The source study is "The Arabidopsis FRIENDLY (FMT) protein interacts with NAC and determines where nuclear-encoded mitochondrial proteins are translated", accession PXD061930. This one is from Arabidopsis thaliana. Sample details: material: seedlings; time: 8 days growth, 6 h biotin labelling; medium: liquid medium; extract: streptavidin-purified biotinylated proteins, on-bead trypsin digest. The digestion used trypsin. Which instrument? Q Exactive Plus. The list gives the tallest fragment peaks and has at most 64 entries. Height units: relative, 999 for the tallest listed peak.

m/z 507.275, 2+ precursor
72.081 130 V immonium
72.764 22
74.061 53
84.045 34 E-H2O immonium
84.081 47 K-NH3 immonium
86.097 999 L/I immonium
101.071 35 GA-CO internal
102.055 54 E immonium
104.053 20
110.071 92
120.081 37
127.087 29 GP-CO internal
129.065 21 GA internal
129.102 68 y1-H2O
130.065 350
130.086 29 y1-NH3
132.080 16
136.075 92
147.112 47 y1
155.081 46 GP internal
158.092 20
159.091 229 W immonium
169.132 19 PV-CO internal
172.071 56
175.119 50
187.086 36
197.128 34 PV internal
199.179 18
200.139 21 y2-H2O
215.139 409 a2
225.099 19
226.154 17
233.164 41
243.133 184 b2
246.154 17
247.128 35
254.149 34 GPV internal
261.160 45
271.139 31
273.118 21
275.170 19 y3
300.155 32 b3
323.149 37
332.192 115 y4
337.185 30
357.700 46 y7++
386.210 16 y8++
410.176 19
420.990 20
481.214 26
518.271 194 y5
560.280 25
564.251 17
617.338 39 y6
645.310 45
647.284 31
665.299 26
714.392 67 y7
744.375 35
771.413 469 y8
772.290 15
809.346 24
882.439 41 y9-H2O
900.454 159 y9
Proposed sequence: IEGPVWGGAK
Confidence in the match: 0.99
Modified residues: none; Chemical formula: C47H72N12O13; Calculated mass: 1012.5342 Da; Bond coverage: 8 of 9; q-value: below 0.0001; Measured neutral mass: 1012.535 Da; Order not shown by the fragments: G8-A9